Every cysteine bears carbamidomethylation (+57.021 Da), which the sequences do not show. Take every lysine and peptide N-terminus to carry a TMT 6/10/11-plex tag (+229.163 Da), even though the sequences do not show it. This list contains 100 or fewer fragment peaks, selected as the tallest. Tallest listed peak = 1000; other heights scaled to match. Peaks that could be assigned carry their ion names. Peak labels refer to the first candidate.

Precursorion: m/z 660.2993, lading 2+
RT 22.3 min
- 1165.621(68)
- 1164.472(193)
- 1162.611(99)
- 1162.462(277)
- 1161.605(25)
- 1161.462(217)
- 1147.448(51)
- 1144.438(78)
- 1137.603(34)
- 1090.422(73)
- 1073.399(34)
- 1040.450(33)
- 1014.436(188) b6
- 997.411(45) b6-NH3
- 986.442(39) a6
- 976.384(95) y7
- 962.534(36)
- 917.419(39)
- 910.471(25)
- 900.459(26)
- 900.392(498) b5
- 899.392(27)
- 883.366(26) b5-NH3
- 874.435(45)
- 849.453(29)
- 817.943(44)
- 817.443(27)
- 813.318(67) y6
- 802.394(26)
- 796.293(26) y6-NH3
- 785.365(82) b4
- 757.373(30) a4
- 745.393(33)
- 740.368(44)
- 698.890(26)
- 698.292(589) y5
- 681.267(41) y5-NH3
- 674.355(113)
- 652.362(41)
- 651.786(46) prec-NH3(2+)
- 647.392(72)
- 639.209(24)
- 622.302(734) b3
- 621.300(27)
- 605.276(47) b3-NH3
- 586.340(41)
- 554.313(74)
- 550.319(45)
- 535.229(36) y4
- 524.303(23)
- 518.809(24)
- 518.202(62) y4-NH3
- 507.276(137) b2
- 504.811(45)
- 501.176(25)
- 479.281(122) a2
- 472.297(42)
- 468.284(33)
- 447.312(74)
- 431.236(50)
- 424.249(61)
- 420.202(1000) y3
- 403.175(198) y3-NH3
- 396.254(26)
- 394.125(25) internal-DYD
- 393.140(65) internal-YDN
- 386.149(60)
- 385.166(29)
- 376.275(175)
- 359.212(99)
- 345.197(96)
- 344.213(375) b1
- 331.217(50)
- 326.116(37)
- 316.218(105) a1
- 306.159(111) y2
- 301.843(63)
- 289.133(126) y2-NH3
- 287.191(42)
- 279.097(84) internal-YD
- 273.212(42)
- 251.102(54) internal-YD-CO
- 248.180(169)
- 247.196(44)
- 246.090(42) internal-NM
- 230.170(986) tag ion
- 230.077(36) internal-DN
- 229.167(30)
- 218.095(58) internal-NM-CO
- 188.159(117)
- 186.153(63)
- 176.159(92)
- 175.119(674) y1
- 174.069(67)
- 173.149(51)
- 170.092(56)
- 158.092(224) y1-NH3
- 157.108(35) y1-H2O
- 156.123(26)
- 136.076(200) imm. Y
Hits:
- NYDYDNMR	99%
PTMs: only the fixed ones
Molecular formula: C53[13C]4H83N14[15N]O19S
Cleavages seen: 7 of 7
Protein: Hemocyanin type 1 (A0A7R6RYX0)
Observed mass: 1318.584 Da
Termini: one end was not made by the enzyme

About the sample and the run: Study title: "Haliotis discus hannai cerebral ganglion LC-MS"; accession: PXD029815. Origin (species): Haliotis discus hannai. Sample details: run type: fraction series; material: cerebral ganglion; time of day: 00:00 (group D) and 12:00 (group L) mixed in TMT set. Proteolysis was carried out with trypsin. Measured on LTQ FT (HCD).